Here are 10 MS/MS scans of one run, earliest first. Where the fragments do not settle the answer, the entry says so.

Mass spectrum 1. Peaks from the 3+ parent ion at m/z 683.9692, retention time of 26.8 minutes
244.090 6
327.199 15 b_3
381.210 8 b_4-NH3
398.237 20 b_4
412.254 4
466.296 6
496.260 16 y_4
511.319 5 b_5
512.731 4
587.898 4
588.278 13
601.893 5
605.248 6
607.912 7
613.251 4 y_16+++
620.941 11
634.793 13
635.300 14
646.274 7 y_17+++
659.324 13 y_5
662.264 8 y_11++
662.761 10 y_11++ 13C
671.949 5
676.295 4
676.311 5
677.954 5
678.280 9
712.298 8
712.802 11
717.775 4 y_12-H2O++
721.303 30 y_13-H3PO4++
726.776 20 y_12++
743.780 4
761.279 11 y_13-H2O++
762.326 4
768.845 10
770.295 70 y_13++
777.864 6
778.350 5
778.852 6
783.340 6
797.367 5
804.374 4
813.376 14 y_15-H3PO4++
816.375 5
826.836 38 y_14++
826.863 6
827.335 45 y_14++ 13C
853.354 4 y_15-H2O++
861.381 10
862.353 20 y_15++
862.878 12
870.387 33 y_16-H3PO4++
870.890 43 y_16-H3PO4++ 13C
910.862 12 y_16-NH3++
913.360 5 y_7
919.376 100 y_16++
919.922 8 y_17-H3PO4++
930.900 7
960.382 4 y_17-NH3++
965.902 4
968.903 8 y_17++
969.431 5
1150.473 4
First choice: LVNALSEDTGHSS[Phospho]YPSHR
Reliability: low, 60%
Could also be: LVNALSEDTGHS[Phospho]SYPSHR [very low, 35%]
These differ only in where the modification sits.
From protein: Chemerin-like receptor 1 (CMKLR1, Q99788)
Protein positions: 334-351
Protein's organism: Homo sapiens

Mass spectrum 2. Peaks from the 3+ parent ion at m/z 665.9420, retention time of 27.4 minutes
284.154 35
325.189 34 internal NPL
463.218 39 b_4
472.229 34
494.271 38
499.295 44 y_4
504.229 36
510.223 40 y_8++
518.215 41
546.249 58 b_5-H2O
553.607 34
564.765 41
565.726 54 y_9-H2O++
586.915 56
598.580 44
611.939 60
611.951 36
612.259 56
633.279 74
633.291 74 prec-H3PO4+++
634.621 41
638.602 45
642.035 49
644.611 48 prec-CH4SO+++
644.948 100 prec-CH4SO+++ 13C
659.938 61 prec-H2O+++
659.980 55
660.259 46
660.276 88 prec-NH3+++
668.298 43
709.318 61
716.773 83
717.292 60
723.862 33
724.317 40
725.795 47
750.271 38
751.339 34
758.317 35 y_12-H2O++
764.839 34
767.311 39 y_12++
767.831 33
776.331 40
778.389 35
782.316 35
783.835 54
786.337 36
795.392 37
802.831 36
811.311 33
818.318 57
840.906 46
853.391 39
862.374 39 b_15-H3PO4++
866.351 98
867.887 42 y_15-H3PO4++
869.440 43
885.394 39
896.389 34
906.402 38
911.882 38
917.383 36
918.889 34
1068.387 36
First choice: YGLETHM[Oxidation]ETHS[Phospho]DNPLR
Reliability: moderate, 65%
Could also be: YGLETHM[Oxidation]ET[Phospho]HSDNPLR [very low, 20%]; another sequence or form [very low, 15%]
These differ only in where the modification sits.
From protein: Ras-responsive element-binding protein 1 (RREB1, Q92766)
Protein positions: 221-236
Protein's organism: Homo sapiens

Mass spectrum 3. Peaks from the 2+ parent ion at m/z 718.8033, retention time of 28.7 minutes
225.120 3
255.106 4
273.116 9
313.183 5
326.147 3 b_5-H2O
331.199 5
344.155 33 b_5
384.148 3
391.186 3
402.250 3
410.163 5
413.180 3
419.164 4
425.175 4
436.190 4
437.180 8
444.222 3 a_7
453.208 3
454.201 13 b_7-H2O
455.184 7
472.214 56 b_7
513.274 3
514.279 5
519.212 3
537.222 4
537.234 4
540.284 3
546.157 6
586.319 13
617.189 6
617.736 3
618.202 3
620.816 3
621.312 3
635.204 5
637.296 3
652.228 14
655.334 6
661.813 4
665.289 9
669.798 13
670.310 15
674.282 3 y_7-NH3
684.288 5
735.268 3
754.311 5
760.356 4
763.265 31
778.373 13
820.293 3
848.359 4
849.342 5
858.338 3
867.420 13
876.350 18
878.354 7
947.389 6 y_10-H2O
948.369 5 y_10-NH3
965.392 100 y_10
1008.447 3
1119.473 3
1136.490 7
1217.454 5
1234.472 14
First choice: AGTGGAGGGC[Carbamidomethyl]GGAMAER
Reliability: low, 60%
Could also be: another sequence or form [low, 40%]

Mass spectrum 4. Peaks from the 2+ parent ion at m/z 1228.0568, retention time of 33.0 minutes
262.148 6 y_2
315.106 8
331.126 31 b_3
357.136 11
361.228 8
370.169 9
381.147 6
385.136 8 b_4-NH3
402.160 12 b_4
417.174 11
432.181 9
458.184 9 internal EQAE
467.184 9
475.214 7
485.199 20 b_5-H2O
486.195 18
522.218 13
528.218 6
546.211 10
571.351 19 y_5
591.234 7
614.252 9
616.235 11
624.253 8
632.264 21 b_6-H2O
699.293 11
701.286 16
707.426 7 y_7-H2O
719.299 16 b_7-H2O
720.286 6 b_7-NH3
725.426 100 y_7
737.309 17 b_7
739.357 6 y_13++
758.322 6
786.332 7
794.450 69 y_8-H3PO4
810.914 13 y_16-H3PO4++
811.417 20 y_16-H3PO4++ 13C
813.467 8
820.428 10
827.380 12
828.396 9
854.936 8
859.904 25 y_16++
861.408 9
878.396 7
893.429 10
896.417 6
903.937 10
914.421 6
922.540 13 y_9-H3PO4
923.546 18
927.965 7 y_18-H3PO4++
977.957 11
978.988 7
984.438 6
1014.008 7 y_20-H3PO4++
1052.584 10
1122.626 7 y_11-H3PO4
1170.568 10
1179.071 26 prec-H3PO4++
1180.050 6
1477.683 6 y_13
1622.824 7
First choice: SQDATFSPGSEQAEKS[Phospho]PGPIVSR
Reliability: very high, 99%
Precursor mass error: -3.0 ppm
From protein: Zinc finger C3HC-type protein 1 (ZC3HC1, Q86WB0)
Protein positions: 329-351
Protein's organism: Homo sapiens
Stretches of unproven order: S1-D3, T5-S7, P8-S10, E11-S16, P17-G18, P19-V21, S22-R23

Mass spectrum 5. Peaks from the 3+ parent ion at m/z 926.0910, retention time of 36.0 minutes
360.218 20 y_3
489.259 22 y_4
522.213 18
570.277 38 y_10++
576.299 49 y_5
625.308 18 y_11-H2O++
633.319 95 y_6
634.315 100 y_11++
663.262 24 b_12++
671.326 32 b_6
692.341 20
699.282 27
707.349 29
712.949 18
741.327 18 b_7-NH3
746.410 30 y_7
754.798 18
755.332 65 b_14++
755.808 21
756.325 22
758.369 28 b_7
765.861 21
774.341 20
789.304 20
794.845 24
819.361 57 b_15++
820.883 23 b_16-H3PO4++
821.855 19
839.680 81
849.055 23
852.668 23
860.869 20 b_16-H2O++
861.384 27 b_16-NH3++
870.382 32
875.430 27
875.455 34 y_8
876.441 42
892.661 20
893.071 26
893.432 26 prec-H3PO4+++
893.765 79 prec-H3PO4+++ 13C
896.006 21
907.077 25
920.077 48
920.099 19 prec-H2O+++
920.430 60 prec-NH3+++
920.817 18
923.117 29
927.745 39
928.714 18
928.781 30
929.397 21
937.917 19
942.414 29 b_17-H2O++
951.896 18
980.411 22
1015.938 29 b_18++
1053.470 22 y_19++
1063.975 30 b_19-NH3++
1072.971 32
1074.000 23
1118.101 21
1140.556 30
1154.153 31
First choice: TKQEPSSQGSQS[Phospho]ALQTYELGSENVK
Reliability: low, 45%
Could also be: TKQEPSSQGS[Phospho]QSALQTYELGSENVK [very low, 30%]; T[Phospho]KQEPSSQGSQSALQTYELGSENVK [very low, 10%]; TKQEPSS[Phospho]QGSQSALQTYELGSENVK [very low, 5%]
These differ only in where the modification sits.
From protein: Transmembrane protein 154 (TMEM154, Q6P9G4)
Protein positions: 106-130
Protein's organism: Homo sapiens

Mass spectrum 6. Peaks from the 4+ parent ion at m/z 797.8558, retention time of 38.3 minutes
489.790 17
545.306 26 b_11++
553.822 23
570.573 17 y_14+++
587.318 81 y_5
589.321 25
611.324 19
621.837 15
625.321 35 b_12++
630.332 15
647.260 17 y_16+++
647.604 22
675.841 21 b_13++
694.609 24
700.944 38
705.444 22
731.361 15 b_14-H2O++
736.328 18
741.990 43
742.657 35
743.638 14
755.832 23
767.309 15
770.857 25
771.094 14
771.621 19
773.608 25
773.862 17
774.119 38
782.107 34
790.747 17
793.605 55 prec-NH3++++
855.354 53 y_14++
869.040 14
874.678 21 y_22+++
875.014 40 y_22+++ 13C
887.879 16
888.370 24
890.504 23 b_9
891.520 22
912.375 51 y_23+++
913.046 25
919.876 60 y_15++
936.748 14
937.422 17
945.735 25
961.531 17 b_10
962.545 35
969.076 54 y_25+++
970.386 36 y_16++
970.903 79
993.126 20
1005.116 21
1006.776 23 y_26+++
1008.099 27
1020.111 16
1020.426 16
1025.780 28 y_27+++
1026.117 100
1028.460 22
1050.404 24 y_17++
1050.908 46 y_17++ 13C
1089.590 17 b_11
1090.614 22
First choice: LGLAVIHGEAQC[Carbamidomethyl]TELDM[Oxidation]DDGRHS[Phospho]PPM[Oxidation]VK
Reliability: high, 90%
Precursor mass error: -6.2 ppm
From protein: Phosphoribosyl pyrophosphate synthase-associated protein 1 (PRPSAP1, Q14558)
Protein positions: 193-220
Protein's organism: Homo sapiens
Stretches of unproven order: A4-V5, H7-E9, L15-S23, P24-K28

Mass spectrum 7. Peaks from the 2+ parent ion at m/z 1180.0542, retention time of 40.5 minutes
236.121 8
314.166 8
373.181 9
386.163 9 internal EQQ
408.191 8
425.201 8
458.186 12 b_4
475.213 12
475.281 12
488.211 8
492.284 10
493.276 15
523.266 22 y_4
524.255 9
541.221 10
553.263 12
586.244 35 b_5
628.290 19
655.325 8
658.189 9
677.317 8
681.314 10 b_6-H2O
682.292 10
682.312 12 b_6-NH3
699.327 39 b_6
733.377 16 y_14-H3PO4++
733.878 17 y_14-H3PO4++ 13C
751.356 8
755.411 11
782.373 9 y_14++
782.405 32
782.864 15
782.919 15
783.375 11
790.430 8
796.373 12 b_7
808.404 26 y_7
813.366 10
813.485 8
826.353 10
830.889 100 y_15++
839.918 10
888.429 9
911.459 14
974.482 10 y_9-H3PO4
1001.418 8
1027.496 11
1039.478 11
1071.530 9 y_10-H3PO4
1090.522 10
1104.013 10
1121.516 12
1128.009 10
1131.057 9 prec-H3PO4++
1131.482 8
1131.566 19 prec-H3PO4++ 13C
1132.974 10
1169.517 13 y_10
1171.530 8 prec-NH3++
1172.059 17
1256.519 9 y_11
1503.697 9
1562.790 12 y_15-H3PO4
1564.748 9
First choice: AEEQQLPPPLSPPS[Phospho]PSTPNHR
Reliability: high, 90%
Precursor mass error: -2.8 ppm
From protein: Myosin phosphatase Rho-interacting protein (MPRIP, Q6WCQ1)
Protein positions: 279-299
Protein's organism: Homo sapiens
Stretches of unproven order: A1-Q4, P8-L10, P12-S14, P15-T17, P18-R21

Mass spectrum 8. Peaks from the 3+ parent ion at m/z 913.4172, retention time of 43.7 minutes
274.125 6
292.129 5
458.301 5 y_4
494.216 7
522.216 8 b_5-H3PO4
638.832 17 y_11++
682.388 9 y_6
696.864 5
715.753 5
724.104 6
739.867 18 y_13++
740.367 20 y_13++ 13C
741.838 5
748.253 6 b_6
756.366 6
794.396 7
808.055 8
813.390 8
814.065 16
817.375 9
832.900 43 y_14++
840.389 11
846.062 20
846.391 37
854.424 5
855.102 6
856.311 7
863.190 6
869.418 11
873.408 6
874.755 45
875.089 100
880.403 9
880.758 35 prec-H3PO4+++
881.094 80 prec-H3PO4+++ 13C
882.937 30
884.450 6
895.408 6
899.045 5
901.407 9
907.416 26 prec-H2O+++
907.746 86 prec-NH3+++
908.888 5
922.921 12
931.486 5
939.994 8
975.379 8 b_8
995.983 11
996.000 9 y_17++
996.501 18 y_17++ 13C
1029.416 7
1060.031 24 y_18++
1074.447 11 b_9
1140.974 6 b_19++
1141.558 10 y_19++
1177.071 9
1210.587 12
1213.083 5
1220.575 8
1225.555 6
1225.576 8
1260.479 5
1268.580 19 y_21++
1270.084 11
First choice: TTSS[Phospho]YQNLVWSDHSQELHSPTLK
Reliability: very low, 35%
Could also be: TTS[Phospho]SYQNLVWSDHSQELHSPTLK [very low, 30%]; T[Phospho]TSSYQNLVWSDHSQELHSPTLK [very low, 10%]; TTSSY[Phospho]QNLVWSDHSQELHSPTLK [very low, 10%]; another sequence or form [very low, 15%]
These differ only in where the modification sits.
From protein: Protein POF1B (POF1B, Q8WVV4)
Protein positions: 80-102
Protein's organism: Homo sapiens

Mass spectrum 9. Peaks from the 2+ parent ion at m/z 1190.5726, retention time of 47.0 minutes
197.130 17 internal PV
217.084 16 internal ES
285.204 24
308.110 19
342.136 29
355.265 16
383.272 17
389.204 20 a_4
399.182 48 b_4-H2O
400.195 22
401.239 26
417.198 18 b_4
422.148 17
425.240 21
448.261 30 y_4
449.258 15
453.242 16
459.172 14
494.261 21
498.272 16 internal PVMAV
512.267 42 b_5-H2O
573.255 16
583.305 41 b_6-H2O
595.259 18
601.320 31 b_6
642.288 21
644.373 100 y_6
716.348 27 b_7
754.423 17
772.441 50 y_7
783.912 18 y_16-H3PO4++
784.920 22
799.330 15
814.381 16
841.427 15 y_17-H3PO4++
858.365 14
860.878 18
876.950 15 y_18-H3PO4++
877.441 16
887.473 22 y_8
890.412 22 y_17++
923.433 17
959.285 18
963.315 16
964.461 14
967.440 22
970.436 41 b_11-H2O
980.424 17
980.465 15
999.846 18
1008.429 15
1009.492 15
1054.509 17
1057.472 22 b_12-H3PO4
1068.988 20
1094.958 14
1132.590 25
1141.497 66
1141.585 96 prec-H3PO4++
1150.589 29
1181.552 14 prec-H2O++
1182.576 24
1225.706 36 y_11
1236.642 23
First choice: SLESLADGGSAS[Phospho]PIKDQPVMAVK
Reliability: high, 85%
Could also be: SLESLADGGS[Phospho]ASPIKDQPVMAVK [very low, 5%]
These differ only in where the modification sits.
Precursor mass error: -3.6 ppm
From protein: Fanconi anemia group E protein (FANCE, Q9HB96)
Protein positions: 238-260
Protein's organism: Homo sapiens
Stretches of unproven order: S1-S4, L5-A6, G8-S12, P13-K15, P18-V19, M20-K23

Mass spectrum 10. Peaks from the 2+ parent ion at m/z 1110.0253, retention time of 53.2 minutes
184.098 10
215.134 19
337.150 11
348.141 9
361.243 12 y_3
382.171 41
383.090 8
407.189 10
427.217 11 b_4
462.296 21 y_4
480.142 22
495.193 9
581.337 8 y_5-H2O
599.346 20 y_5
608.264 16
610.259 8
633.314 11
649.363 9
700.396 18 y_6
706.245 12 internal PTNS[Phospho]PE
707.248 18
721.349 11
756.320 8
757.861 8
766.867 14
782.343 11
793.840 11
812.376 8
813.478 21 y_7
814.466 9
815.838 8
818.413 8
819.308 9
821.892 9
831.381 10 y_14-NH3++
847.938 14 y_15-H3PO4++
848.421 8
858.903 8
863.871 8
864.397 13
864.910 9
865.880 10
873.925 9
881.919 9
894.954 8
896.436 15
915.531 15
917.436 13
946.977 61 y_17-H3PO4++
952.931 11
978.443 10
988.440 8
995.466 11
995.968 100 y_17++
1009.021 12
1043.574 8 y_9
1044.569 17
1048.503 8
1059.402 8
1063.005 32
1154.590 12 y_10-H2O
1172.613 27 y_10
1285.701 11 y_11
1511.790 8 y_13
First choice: DIPTNS[Phospho]PELEETLTHTITK
Reliability: very high, 99%
Precursor mass error: -2.1 ppm
From protein: Kininogen-1 (KNG1, P01042)
Protein positions: 270-288
Protein's organism: Homo sapiens
Stretches of unproven order: D1-I2, P3-T4, N5-S6, P7-E8, E11-T12, I17-K19

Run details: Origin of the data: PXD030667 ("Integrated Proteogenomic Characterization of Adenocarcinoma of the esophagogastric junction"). Derived from Homo sapiens. The sample was digested using trypsin. MS used: autoflex.